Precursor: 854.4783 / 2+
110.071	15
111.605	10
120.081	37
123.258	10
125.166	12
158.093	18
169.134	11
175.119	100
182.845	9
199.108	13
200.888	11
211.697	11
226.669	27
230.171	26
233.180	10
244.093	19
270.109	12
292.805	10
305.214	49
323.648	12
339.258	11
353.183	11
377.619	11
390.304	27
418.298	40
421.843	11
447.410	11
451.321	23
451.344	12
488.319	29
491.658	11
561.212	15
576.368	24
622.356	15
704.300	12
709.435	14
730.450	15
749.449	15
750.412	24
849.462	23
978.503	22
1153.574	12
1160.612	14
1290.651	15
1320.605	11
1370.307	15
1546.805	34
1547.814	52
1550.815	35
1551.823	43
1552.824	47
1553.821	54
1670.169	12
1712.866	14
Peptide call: [+304.2071]-IMWNELETLVR - 98%
PTMs: a TMTpro tag on the N-terminus
Molecular formula: C71[13C]7H127N17[15N]2O21S
Monoisotopic mass: 1706.9350 Da
Mass error: +4.1 ppm
Intensity explained: 31%
Bond coverage: 5 of 10
Protein match: Integrator complex subunit 13 (INTS13, Q9NVM9)
Position in protein: 531-541
Observed mass: 1706.942 Da
Peak labels:
175.119 y1
305.214 whole tag
418.298 b1
488.319 y4
390.304 a1
849.462 b4
978.503 b5
158.093 y1-NH3
730.450 y6
561.212 int. MWNE
1290.651 y10

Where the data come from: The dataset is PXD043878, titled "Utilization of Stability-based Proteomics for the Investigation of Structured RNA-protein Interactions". Species: Homo sapiens. Recorded for this sample: strain: LNCaP; material: nuclear lysate. The protease used was trypsin. Fragmentation: HCD; instrument: Orbitrap Exploris 480.